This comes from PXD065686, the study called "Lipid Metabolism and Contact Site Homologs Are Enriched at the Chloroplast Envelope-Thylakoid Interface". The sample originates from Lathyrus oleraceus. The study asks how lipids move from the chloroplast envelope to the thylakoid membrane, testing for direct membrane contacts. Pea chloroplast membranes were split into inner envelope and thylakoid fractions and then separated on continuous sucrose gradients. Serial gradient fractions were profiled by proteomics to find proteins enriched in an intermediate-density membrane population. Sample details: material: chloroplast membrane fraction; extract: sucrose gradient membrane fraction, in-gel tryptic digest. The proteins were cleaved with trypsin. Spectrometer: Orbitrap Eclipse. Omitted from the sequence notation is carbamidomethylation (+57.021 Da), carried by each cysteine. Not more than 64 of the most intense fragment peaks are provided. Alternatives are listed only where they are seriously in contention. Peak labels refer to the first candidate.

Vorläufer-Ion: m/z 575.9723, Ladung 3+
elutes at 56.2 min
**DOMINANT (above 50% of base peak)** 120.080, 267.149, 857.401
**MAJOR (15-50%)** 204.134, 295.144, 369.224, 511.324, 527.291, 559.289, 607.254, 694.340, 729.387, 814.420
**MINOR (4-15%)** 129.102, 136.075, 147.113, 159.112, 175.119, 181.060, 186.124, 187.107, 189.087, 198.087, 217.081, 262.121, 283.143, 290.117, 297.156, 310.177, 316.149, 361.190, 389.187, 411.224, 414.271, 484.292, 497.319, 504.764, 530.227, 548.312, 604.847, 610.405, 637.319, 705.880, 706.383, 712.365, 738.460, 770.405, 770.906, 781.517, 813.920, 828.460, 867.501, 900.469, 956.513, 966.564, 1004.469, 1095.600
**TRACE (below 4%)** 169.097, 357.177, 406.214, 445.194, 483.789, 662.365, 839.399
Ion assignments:
175.119,y1
369.224,y3
497.319,y4
610.405,y5
738.460,y6
867.501,y7
966.564,y8
483.789,y8++
548.312,y9++
604.847,y10++
662.365,y11++
705.880,y12++
770.405,y13++
813.920,y14++
187.107,b2
316.149,b3
169.097,b2-H2O
159.112,a2
357.177,int. VEQ
445.194,int. ESDL
706.383,y12++ isotope
770.906,y13++ isotope
814.420,y14++ isotope
What it could be:
* VSESDLEVEQLKPPR (confidence 0.99)
Mods: none | Molecular formula: C74H124N20O27 | Calculated mass: 1724.8945 Da | Bonds covered: 13 of 14 | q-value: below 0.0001 | Observed mass: 1724.895 Da | Order not shown by the fragments: none
Likely also present: FFYGPETYK/2 at m/z 576.27, with y1 147.113, b2 295.144, y2 310.177, y3 411.224, y5 637.319, y6 694.340, y7 857.401, y8 1004.469